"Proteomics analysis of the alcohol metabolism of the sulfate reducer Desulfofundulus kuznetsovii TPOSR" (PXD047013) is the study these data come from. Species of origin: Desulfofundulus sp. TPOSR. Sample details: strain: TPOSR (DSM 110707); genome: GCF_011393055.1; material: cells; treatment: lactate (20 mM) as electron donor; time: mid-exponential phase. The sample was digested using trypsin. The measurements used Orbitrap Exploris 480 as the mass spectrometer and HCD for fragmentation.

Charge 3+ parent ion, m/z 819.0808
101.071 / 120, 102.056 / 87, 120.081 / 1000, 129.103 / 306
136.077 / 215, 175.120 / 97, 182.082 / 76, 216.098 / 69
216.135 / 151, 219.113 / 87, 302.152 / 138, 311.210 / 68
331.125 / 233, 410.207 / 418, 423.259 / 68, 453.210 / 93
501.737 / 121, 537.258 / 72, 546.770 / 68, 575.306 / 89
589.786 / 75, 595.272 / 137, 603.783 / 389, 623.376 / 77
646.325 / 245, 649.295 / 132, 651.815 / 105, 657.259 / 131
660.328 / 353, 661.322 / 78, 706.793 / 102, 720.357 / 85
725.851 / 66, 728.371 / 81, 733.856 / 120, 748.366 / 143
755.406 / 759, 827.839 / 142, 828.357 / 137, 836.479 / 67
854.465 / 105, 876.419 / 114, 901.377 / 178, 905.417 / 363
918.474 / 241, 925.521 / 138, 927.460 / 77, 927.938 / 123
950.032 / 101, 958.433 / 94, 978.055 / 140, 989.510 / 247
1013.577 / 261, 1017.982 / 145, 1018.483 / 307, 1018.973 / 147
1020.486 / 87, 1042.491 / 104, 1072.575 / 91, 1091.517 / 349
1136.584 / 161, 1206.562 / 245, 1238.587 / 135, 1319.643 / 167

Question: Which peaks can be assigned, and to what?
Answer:
  120.081 imm. F
  755.406 y7-CH4SO
  410.207 y7++
  603.783 b10++
  905.417 b7
  660.328 b11++
  1091.517 b19++
  989.510 y9
  1206.562 b10
  918.474 y8
  136.077 imm. Y
  1319.643 b11
  1136.584 y10
  302.152 int PFG
  595.272 b10-NH3++
  501.737 b8++
  733.856 b12++
  101.071 a1
  651.815 b11-NH3++
  175.120 y1
  453.210 b7++
  219.113 int FA
  216.098 a2

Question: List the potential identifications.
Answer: QDLRDNYPFGLFAVPM[+15.9949]SDVVR, 99%
Likely also present: AYREEVQSGAFPGPEHGFDMSEEVLSKLY, charge 4, m/z 818.89; its peaks: y1 182.082, y3 423.259, y5 623.376, b5 649.295, b6 748.366, b7 876.419, b11 1238.587